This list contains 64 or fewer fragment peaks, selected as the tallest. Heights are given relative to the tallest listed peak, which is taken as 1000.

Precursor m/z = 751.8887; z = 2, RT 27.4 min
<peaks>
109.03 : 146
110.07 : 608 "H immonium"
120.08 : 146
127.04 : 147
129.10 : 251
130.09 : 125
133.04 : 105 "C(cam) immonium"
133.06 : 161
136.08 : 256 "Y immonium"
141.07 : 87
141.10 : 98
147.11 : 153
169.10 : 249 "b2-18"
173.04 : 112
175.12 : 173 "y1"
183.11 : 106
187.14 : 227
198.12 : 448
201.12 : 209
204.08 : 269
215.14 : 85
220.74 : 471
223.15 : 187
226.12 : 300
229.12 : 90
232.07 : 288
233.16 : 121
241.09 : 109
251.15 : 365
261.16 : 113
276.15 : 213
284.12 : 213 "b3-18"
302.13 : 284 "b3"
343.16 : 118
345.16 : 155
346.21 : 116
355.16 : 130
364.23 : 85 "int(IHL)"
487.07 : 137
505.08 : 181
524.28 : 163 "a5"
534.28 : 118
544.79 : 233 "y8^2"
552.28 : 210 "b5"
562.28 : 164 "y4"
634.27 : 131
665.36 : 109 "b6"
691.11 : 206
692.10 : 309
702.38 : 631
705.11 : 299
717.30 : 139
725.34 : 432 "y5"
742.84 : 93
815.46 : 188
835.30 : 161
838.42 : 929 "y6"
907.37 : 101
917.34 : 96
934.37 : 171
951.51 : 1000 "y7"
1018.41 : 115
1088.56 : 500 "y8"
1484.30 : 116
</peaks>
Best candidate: VSDIHLLYNC(+57.02)IR (confidence 0.90)
Molecular formula: C66H107N19O19S
Error: -5.5 ppm
Cleavages seen: 7 of 11

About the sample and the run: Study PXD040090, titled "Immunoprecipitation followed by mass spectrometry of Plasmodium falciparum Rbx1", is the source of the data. The biological source of the sample is Plasmodium falciparum 3D7. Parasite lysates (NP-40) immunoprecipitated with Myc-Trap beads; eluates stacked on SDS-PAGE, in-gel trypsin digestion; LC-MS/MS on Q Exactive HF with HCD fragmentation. Sample details: treatment: Myc-Trap immunoprecipitation; extract: anti-Myc immunoprecipitate eluate. For digestion, trypsin was used. Fragmentation by HCD; spectra measured on Q Exactive HF.